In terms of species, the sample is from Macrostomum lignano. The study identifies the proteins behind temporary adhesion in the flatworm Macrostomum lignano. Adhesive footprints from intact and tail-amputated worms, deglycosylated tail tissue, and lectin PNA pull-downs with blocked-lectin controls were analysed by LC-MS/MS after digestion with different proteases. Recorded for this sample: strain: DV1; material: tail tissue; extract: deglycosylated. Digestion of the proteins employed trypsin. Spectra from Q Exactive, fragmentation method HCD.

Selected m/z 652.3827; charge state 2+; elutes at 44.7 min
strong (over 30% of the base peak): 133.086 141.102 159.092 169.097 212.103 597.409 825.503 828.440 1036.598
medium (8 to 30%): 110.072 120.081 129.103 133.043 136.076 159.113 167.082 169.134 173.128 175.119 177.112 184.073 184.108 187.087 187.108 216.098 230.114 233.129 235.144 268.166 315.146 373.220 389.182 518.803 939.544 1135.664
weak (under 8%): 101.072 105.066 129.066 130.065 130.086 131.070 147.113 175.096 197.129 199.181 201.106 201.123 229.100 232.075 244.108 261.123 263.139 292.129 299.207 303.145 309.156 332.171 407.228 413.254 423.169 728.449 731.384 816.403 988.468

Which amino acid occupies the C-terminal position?
Arginine (R).

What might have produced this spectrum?
APVPNPMPIIVR [0.99]

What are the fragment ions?
a_2	141.102
b_2	169.097
y_1	175.119
b_3	268.166
internal PNP	309.156
y_7^2+	413.254
y_9^2+	518.803
y_5	597.409
y_6	728.449
y_7	825.503
y_8	939.544
y_9	1036.598
y_10	1135.664

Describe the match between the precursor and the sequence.
+2.0 ppm, based on a calculated m/z of 652.3814.

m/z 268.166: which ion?
Ion: b_3. m/z: 268.166. Corresponds to the first 3 residues (APV), charge 1+.